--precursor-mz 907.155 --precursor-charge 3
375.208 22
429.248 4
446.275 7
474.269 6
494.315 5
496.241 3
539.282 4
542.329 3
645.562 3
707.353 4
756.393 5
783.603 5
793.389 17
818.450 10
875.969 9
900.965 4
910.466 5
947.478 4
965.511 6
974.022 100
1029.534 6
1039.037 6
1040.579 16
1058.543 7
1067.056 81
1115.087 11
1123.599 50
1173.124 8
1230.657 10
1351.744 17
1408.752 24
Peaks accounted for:
| m/z | ion |
|---|---|
| 494.32 | y4 |
| 1040.58 | y9 |
| 1351.74 | y12 +PVD |
| 1408.75 | y13 +G |
| 818.45 | y15++ +NL |
| 875.97 | y16++ +D |
| 974.02 | y18++ +PV |
| 1067.06 | y20++ +GE |
| 1123.60 | y21++ +L |
| 1173.12 | y22++ +V |
| 375.21 | b3 +IFN |
| 474.27 | b4 +V |
| 965.51 | y18-NH3++ |
| 1029.53 | y19-H2O++ |
| 1058.54 | y20-NH3++ |
| 1115.09 | y21-NH3++ |
| 756.39 | b7-NH3 |
| 539.28 | int PVDNL |
Call: IFNVLGEPVDNLGPVDTRTTSPIHK - 0.90
Formula: C121H195N33O38; Intensity explained: 84%; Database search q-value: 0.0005; Protein match: ATP synthase subunit beta, chloroplastic (atpB, P19366); Protein's organism: Arabidopsis thaliana; Order not shown by the fragments: I1-N3, G6-E7, P8-V9, N11-L12, P14-D16, T17-S21, P22-K25

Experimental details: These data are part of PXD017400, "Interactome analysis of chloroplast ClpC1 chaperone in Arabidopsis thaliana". The sample is from Arabidopsis thaliana. Sample conditions: material: rosette leaf, StrepTactin affinity eluate. Proteins were cut into peptides with trypsin. Mass spectrometer: Q Exactive.